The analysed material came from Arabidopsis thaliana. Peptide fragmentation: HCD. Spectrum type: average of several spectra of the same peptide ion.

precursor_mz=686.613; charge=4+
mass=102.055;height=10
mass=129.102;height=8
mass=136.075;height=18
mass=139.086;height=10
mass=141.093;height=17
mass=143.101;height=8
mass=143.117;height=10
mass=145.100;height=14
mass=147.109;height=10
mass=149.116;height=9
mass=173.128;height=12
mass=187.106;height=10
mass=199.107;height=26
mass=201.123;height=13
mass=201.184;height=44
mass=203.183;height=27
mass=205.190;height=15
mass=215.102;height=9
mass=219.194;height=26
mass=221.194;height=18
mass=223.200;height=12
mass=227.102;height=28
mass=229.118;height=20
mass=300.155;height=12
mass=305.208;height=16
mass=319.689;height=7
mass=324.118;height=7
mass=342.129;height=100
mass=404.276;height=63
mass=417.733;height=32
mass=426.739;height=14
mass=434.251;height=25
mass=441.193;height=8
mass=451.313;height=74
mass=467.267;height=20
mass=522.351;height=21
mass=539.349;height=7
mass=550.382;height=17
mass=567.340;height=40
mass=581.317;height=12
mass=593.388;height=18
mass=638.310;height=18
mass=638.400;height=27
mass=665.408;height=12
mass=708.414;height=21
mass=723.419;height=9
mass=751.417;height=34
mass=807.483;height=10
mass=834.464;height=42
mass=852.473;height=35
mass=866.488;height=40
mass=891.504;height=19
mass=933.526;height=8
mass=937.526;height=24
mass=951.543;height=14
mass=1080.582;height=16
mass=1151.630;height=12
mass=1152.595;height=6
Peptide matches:
- [iTRAQ8plex]-VYALDAVFDNPEDVPEDVK[iTRAQ8plex] (prob. 99%)
PTMs: an iTRAQ 8-plex tag on the N-terminus and an iTRAQ 8-plex tag on K19
Theoretical neutral mass: 2742.4214 Da
Residues whose order the peaks leave open: A3-D5, V7-V14, P15-E16
Fragment annotation:
102.055 → imm(E)
136.075 → imm(Y)
300.155 → internal-ALD
305.208 → cleaved tag
324.118 → internal-PED-H2O
342.129 → internal-PED
404.276 → b1
441.193 → internal-PEDV
451.313 → y1
539.349 → a2
550.382 → y2
567.340 → b2
665.408 → y3
866.488 → b5
891.504 → y5
937.526 → b6